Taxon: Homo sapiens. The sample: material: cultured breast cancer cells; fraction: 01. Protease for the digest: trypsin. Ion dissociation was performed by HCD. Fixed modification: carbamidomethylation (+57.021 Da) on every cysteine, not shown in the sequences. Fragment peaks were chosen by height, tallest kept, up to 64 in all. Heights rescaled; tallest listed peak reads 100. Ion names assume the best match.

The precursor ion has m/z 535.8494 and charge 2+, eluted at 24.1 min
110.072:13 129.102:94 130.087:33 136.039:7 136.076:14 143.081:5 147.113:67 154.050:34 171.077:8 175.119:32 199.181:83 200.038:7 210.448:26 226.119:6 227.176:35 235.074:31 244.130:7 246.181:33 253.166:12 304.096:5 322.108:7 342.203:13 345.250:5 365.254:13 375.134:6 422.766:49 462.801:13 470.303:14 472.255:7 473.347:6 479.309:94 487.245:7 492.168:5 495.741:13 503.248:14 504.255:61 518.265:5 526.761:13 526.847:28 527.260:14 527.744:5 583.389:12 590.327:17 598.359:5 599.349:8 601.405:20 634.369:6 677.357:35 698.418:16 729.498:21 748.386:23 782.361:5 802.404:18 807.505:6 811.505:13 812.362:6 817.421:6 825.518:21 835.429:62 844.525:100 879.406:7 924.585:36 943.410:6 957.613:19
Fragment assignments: 147.113: y1; 246.181: y2; 345.250: y3; 473.347: y4; 601.405: y5; 729.498: y6; 365.254: y6^2+; 844.525: y7; 422.766: y7^2+; 957.613: y8; 479.309: y8^2+; 227.176: b2; 342.203: b3; 470.303: b4; 598.359: b5; 825.518: b7; 924.585: b8; 462.801: b8^2+; 129.102: y1-H2O; 130.087: y1-NH3; 807.505: b7-H2O; 199.181: a2; 526.847: p-H2O^2+; 244.130: DK internal
Best hit: ILDKQKVVK
Certainty: 0.99
PTMs: none; Chemical formula: C49H91N13O13; Monoisotopic mass: 1069.6859 Da; Precursor mass error: -1.6 ppm
Probably mixed in: SM[+15.9949]SASSGLSAR/2 at m/z 535.25, with 175.119: y1; 235.074: b2; 322.108: b3; 590.327: y6; 677.357: y7; 835.429: y9